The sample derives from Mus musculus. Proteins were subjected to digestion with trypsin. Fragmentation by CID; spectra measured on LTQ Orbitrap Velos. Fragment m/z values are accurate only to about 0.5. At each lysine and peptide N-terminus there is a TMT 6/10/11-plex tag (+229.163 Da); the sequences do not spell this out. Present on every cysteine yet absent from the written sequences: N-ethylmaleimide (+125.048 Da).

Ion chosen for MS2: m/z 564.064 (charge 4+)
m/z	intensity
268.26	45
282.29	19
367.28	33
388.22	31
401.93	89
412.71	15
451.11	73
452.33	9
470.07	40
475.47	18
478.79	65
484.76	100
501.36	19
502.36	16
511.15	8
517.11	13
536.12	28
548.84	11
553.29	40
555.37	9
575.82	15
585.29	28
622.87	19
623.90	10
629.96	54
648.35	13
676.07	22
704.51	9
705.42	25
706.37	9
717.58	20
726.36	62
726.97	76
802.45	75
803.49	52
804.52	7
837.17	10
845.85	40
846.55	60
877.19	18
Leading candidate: HPVSCKDTPGFIVNR
Match confidence: 99%
Molecular formula: C95[13C]8H163N25[15N]2O27S | Explained intensity: 61% | Bond coverage: 8 of 14 | Protein match: Hydroxyacyl-coenzyme A dehydrogenase, mitochondrial (Hadh, Q61425) | Residues: 207-221 | Protein's organism: Mus musculus | Observed mass: 2252.227 Da
Fragment assignments:
268.26	45	none
282.29	19	b3^2+
367.28	33	b1
388.22	31	y3
401.93	89	y7^2+
412.71	15	none
451.11	73	b7^3+
452.33	9	none
470.07	40	none
475.47	18	none
478.79	65	none
484.76	100	b8^3+
501.36	19	y4
502.36	16	none
511.15	8	none
517.11	13	b9^3+
536.12	28	b10^3+
548.84	11	none
553.29	40	none
555.37	9	none
575.82	15	none
585.29	28	b11^3+
622.87	19	b12^3+
623.90	10	none
629.96	54	y14^3+
648.35	13	y5
676.07	22	b7^2+
704.51	9	none
705.42	25	y6
706.37	9	y6 M+1
717.58	20	b8-H2O^2+
726.36	62	b8^2+
726.97	76	none
802.45	75	y7 or y11^2+
803.49	52	none
804.52	7	none
837.17	10	y12-H2O^2+
845.85	40	y12^2+
846.55	60	none
877.19	18	b11^2+